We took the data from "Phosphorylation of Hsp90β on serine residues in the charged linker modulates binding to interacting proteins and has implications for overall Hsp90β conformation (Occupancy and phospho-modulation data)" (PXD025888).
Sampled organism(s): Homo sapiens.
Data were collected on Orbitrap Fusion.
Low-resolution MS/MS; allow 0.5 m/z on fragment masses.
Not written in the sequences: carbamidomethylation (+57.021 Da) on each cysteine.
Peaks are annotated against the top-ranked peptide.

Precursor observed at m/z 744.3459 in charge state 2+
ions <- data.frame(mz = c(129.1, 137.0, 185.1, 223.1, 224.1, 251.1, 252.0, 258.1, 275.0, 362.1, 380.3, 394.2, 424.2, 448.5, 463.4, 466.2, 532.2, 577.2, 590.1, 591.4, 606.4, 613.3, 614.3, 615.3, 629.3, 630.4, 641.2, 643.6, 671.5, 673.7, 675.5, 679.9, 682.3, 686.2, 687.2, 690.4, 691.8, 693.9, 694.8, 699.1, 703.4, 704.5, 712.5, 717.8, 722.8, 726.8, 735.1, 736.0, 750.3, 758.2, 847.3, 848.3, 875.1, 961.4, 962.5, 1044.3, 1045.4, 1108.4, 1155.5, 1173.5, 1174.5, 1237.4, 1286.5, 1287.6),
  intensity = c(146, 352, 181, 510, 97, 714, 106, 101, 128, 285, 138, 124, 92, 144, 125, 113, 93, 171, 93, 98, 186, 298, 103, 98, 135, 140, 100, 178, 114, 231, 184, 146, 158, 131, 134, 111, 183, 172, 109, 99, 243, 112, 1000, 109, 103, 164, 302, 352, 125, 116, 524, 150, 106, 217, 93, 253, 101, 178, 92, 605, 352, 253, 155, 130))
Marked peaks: 185.1 (y1), 466.2 (y4), 613.3 (y5), 750.3 (y6), 847.3 (y7), 424.2 (y7++), 961.4 (y8), 1108.4 (y9), 1237.4 (y10), 251.1 (b2), 380.3 (b3), 641.2 (b5), 362.1 (b3-H2O), 1286.5 (b11-NH3), 223.1 (a2), 735.1 (parent-H2O++), 614.3 (y5 isotope), 848.3 (y7 isotope), 962.5 (y8 isotope), 1287.6 (b11-NH3 isotope)
Hits: {"HLEM(ox)NPHFGSHR(+10)": 0.99}
Modified residues: oxidation on M4 and a heavy SILAC label on R12
Molecular formula: C57[13C]6H92N18[15N]4O18S
Monoisotopic mass: 1486.6763 Da
Precursor error: +0.6 ppm
Backbone bonds with an ion: 8 of 11
Species: Homo sapiens
Stretches of unproven order: H1-L2, G9-H11